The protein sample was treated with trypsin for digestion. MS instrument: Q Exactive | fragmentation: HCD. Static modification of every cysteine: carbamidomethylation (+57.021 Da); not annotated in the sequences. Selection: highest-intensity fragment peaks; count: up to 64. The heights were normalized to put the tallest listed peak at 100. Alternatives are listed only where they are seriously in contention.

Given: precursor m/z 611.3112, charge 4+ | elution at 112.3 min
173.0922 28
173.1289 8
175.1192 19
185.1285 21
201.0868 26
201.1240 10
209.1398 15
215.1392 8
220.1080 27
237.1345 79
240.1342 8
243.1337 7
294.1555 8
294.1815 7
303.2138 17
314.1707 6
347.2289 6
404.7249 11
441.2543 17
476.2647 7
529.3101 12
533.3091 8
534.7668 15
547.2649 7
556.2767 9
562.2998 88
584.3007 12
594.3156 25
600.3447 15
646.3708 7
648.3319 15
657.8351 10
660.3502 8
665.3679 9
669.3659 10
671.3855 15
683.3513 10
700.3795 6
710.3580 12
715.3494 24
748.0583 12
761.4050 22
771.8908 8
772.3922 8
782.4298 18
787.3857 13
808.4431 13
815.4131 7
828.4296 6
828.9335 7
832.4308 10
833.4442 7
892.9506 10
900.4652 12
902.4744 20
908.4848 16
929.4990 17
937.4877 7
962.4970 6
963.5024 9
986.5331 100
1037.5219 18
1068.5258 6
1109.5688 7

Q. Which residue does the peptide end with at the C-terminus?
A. The residue is arginine (R).

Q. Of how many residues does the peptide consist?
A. Residues: 21.

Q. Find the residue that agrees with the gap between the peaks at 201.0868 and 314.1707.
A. A gap of 113.0839 fits leucine or isoleucine (L/I), residue mass 113.0841.

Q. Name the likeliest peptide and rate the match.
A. {"AEISEKEILDFVMEHAAPEKR": "99%"}

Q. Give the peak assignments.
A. 173.0922 a2; 175.1192 y1; 201.0868 b2; 240.1342 int AAP; 303.2138 y2; 314.1707 b3; 404.7249 y7(2+); 529.3101 y4; 534.7668 y9(2+); 556.2767 b10-NH3(2+); 584.3007 y10(2+); 600.3447 y5; 657.8351 y11(2+); 671.3855 y6; 710.3580 y18(3+); 715.3494 y12(2+); 748.0583 y19(3+); 771.8908 y13(2+); 772.3922 y13(2+) iso1; 787.3857 b7; 808.4431 y7; 828.4296 y14(2+); 828.9335 y14(2+) iso1; 892.9506 y15(2+); 900.4652 b8; 937.4877 y8; 1068.5258 y9
Looks chimeric with: RFNEILEVADGIMVAR, charge 3, m/z 611.66; its peaks: 476.2647 y4; 547.2649 b4; 646.3708 y6; 660.3502 b5; 832.4308 y8; 902.4744 b7